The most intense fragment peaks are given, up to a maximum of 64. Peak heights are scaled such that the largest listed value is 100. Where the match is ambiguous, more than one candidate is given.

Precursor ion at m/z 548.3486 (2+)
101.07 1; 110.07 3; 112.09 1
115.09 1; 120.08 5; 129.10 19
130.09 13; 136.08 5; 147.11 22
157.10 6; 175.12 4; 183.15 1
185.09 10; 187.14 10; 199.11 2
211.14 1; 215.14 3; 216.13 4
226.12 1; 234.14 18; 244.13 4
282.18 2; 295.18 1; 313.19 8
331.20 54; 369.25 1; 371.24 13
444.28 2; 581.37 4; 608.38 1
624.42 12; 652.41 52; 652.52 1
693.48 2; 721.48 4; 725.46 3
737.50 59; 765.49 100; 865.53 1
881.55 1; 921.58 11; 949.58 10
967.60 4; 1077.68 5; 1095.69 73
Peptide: TIRPLALPSK [99%]
Modifications: none
Monoisotopic mass: 1094.6812 Da
Explained intensity: 92%
Taxon: Homo sapiens
Neutral mass: 1094.683 Da
Residues the ladder does not order: T1-I2, P4-L5
What each peak is: 112.09 [imm R-NH3] | 129.10 [y1-H2O] | 130.09 [y1-NH3] | 147.11 [y1] | 157.10 [internal PS-CO] | 183.15 [internal PL-CO] | 185.09 [internal PS] | 187.14 [a2] | 211.14 [internal PL] | 215.14 [b2] | 216.13 [y2-H2O] | 234.14 [y2] | 282.18 [internal PLA] | 313.19 [y3-H2O] | 331.20 [y3] | 371.24 [b3] | 444.28 [y4] | 581.37 [b5] | 624.42 [a6] | 652.41 [b6] | 725.46 [y7] | 737.50 [a7] | 765.49 [b7] | 881.55 [y8] | 921.58 [a9] | 949.58 [b9] | 1095.69 [p]

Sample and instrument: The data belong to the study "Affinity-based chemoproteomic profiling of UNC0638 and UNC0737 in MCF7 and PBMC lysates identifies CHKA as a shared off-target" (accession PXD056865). Species: Homo sapiens. Conditions of this sample: strain: peripheral blood mononuclear cells; material: whole cell lysate; extract: affinity pull-down on immobilised UNC0965 (biotinylated UNC0638). Proteolytic enzyme: trypsin. The mass spectrometer was Q Exactive. Peaks come from MaxQuant's processed lists, in which most multiply charged fragments are given as 1+.